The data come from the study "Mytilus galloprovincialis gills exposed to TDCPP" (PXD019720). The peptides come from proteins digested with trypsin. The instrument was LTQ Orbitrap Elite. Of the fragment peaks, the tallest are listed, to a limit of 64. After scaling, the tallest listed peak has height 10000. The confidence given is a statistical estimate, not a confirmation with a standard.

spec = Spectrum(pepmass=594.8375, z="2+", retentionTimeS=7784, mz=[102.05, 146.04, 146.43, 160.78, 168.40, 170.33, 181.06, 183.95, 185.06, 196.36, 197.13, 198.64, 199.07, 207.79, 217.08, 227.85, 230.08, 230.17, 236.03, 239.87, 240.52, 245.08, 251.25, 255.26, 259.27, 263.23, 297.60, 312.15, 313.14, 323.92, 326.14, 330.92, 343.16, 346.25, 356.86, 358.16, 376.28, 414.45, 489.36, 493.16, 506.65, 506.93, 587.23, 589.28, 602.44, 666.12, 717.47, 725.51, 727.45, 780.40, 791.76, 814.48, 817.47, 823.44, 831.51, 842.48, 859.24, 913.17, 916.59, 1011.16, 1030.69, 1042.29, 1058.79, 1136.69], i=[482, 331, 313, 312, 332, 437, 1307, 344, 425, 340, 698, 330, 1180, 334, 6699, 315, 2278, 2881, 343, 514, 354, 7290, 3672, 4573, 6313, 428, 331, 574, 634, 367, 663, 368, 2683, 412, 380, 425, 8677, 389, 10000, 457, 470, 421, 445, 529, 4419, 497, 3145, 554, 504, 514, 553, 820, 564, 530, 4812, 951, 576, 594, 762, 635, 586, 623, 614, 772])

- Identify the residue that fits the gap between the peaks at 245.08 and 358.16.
  The step is 113.08; leucine or isoleucine (L/I) has residue mass 113.08 and matches it.

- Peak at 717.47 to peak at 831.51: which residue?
  For a gap of 114.04, the match is asparagine (N), with residue mass 114.04.

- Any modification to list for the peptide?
  Yes, this peptide has a TMT 6/10/11-plex tag on K8.

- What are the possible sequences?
  DEINDLLK[TMT6plex] [very high, 99%]

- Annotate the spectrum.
  imm E 102.05 | a2 217.08 | ND internal 230.08 | tag ion 230.17 | b2 245.08 | IND internal 343.16 | b3 358.16 | y1 376.28 | y2 489.36 | b5 587.23 | y3 602.44 | y4 717.47 | y5-NH3 814.48 | y5 831.51

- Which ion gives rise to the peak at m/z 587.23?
  The peak at m/z 587.23 is b5: the first 5 residues (DEIND), charge 1+.